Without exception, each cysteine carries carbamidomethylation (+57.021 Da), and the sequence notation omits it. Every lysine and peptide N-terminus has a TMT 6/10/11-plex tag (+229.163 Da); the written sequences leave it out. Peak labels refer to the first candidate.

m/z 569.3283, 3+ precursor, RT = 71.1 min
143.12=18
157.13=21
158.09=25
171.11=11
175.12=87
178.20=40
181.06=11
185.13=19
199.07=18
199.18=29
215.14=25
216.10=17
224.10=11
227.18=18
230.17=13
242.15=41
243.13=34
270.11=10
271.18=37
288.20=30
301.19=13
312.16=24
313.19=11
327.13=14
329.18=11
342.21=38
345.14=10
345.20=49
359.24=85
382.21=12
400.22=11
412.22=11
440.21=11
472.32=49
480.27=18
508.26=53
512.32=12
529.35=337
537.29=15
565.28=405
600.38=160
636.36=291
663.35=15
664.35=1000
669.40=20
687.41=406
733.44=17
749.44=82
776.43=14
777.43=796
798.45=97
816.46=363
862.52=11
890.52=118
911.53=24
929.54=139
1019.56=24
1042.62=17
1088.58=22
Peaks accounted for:
y1 +R: 175.12
y2 +L: 288.20
y3 +A: 359.24
y4 +I: 472.32
y5 +G: 529.35
y6 +A: 600.38
y7 +S: 687.41
y8 +E: 816.46
y9 +L: 929.54
y10 +L: 1042.62
b1 +D: 345.20
b2 +Y: 508.26
b3 +G: 565.28
b4 +V: 664.35
b5 +L: 777.43
b6 +L: 890.52
b7 +E: 1019.56
y1-NH3: 158.09
y2-NH3: 271.18
y3-NH3: 342.21
y5-NH3: 512.32
y7-H2O: 669.40
y8-H2O: 798.45
y8-NH3^2: 400.22
y9-H2O: 911.53
b8-H2O: 1088.58
a2: 480.27
a3: 537.29
a4: 636.36
a5: 749.44
a6: 862.52
int(GI-CO): 143.12
int(IA-CO): 157.13
int(GI): 171.11
int(IA): 185.13
int(LL-CO): 199.18
int(LE-CO): 215.14
int(SAG): 216.10
int(LL): 227.18
int(AGI): 242.15
int(LE): 243.13
int(AGIA): 313.19
int(SAGI): 329.18
int(ESAG): 345.14
whole tag: 230.17
Best hit: DYGVLLESAGIALR
Estimated confidence: confident, 99%
Also possible: none
Formula: C74[13C]4H129N18[15N]O23
Error: +1.0 ppm
Bond coverage: 13 of 13
Order not shown by the fragments: none

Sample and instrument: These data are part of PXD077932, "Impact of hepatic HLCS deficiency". Sample source (organism): Mus musculus. Experimental condition: run type: fraction series; material: liver; genotype: Hlcs floxed; time: 24 h fasted; tmt mix: eGFP-injected control and iCre-injected Hlcs liver knockout; fraction: 9. Digestion protease: trypsin. Acquisition: HCD on Orbitrap Fusion Lumos.